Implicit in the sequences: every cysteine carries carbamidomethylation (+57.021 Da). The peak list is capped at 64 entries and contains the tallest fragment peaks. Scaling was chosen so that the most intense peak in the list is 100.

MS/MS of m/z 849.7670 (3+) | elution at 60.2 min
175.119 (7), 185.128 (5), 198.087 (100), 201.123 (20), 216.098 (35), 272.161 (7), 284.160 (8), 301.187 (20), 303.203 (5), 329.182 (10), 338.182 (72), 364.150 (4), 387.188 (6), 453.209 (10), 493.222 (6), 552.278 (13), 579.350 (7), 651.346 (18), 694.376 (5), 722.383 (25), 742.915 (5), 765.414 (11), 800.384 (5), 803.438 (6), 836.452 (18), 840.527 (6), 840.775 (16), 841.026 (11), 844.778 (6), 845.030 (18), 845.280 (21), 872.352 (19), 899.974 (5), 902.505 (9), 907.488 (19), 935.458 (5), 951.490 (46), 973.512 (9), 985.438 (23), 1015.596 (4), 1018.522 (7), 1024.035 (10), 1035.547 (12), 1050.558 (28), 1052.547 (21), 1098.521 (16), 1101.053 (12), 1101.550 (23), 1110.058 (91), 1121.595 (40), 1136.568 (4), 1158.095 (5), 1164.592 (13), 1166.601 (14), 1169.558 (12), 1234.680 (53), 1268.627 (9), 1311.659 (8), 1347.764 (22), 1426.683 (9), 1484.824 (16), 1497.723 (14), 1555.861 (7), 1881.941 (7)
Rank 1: GSALN[Deamidated]GTFNEAHILAVTQAVVDYR [high, 99%]
Formula: C112H175N31O37
Precursor mass error: +1.0 ppm
Intensity explained: 70%
Bond coverage: 19 of 23
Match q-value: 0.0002
From protein: Phosphoglucomutase (pgm, P74643)
Residues: 67-90
Measured neutral mass: 2546.279 Da
Order not fixed by the main ion series: G1-A3, N9-E10, T17-Q18
Annotated peaks: {"175.119": "y1", "185.128": "int AL", "198.087": "b3-H2O", "201.123": "int VT", "216.098": "b3", "272.161": "int SAL", "301.187": "a4", "329.182": "b4", "338.182": "y2", "387.188": "int SALN[Deamidated]", "453.209": "y3", "552.278": "y4", "651.346": "y5", "722.383": "y6", "742.915": "y13^2", "899.974": "y16^2", "951.490": "y8", "973.512": "y17^2", "1024.035": "y18^2", "1050.558": "y9", "1052.547": "y19^2", "1101.053": "y20-H2O^2", "1101.550": "y20-NH3^2", "1110.058": "y20^2", "1121.595": "y10", "1158.095": "y21-NH3^2", "1166.601": "y21^2", "1234.680": "y11", "1347.764": "y12", "1484.824": "y13", "1497.723": "b15", "1555.861": "y14"}

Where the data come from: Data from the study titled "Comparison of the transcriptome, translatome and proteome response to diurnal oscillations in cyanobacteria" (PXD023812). Sample: Synechocystis sp. PCC 6803 substr. GT-I. Conditions of this sample: strain: PCC 6803 substrain GT-I; material: cells; medium: BG-11; setting: turbidostat photobioreactor, artificial day-night light regime, 7% CO2. Proteins were digested with trypsin. Instrument = Q Exactive HF; fragmentation = HCD.